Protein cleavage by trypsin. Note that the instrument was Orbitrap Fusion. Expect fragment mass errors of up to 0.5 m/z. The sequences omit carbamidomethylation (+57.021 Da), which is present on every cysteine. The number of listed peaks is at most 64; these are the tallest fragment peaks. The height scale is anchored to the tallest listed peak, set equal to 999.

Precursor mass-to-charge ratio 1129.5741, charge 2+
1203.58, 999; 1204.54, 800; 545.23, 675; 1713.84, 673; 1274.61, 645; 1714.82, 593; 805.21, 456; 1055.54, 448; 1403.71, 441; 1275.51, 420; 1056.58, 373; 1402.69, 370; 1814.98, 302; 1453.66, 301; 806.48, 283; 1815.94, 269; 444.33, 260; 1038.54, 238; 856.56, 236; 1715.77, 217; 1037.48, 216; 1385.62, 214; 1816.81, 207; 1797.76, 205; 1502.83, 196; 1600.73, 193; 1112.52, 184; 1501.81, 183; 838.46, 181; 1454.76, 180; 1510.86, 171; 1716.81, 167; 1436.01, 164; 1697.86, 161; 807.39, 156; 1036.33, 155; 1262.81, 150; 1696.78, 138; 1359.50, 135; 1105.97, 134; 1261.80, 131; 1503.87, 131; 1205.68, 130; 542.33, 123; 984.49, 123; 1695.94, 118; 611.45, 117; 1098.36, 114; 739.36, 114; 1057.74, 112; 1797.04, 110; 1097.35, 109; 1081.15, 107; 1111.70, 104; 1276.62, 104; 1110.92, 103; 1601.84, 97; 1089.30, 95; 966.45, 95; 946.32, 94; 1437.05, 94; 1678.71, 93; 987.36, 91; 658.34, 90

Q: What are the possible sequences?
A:
1) SVVQQSQVQAPDSVFITPDGR	99%

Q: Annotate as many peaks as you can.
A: y4 (444.33), b5 (542.33), y5 (545.23), b6-H2O (611.45), y6 (658.34), b7-H2O (739.36), y7 (805.21), b8-H2O (838.46), b8 (856.56), b9-H2O (966.45), b9 (984.49), b10-H2O (1037.48), b10-NH3 (1038.54), b10 (1055.54), b10 isotope (1056.58), y11 (1203.58), y11 isotope (1204.54), y12 (1274.61), y12 isotope (1275.51), y13-NH3 (1385.62), y13 (1402.69), b14 (1453.66), b14 isotope (1454.76), y14 (1501.81), y14 isotope (1502.83), b15 (1600.73), b15 isotope (1601.84), b16-H2O (1695.94), b16-NH3 (1696.78), b16-NH3 isotope (1697.86), b16 (1713.84), b16 isotope (1714.82), y16 (1716.81), b17 (1814.98), b17 isotope (1815.94)